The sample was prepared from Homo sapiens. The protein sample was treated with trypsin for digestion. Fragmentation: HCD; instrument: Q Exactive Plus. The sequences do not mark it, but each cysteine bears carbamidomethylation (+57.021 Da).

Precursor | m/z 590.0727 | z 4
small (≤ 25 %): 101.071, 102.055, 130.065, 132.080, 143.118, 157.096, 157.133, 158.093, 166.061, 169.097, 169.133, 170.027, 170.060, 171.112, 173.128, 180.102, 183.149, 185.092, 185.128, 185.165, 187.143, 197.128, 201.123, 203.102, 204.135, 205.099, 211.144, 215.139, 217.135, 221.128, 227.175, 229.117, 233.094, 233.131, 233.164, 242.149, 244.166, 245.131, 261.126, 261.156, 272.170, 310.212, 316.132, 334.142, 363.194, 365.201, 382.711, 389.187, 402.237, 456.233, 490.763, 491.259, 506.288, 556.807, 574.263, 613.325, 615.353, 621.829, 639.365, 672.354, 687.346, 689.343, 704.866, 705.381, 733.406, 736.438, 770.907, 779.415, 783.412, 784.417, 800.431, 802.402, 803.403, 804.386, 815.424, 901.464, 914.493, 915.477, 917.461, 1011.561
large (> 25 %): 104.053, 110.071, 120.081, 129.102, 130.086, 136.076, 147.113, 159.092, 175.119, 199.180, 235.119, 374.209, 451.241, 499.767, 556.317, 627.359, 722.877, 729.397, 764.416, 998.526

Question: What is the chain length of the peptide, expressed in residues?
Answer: The peptide has 21 residues.

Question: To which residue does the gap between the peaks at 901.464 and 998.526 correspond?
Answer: It works out to 97.062, which fits proline (P) (residue mass 97.053).

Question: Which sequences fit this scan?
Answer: LLM[Oxidation]LQNALTTMLPHHAGLNPR
Estimated confidence: 0.99

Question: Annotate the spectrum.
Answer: 998.526 [y9], 499.767 [y9^2], 110.071 [immonium H], 199.180 [a2], 764.416 [y7], 627.359 [y6], 722.877 [y13^2], 556.317 [y5], 729.397 [b6], 451.241 [y8^2], 175.119 [y1], 104.053 [immonium M], 235.119 [PH internal], 374.209 [b3], 227.175 [b2], 800.431 [b7], 261.126 [LM[Oxidation] internal], 316.132 [TTM-18 internal], 621.829 [y11^2], 215.139 [LT internal], 143.118 [GL-28 internal], 382.711 [y7^2], 672.354 [y12^2], 187.143 [LT-28 internal], 101.071 [immonium Q], 183.149 [LP-28 internal], 157.133 [AL-28 internal], 272.170 [y2], 171.112 [GL internal], 197.128 [LT-18 internal], 901.464 [y8], 185.128 [AL internal], 185.092 [TT-18 internal], 615.353 [b5], 233.094 [TM internal], 233.131 [LM[Oxidation]-28 internal], 779.415 [y14^2], 334.142 [TTM internal], 217.135 [ML-28 internal], 389.187 [M[Oxidation]LQ internal], 203.102 [TT internal], 245.131 [ML internal], 242.149 [LQ internal], 158.093 [y1-17], 491.259 [y9-17^2], 205.099 [TM-28 internal], 770.907 [y14-17^2], 211.144 [LP internal], 310.212 [b3-64], 783.412 [b7-17], 736.438 [b7-64]

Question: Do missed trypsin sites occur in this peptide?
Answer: Missed sites: 0.

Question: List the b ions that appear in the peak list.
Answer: b2, b3, b5, b6 and b7.

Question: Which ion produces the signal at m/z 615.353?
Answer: m/z 615.353 is identified as b5, representing the first 5 residues (LLMLQ), charge 1+.

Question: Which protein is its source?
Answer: Cleavage and polyadenylation specificity factor subunit 1 (CPSF1, Q10570), residues 1359 to 1379.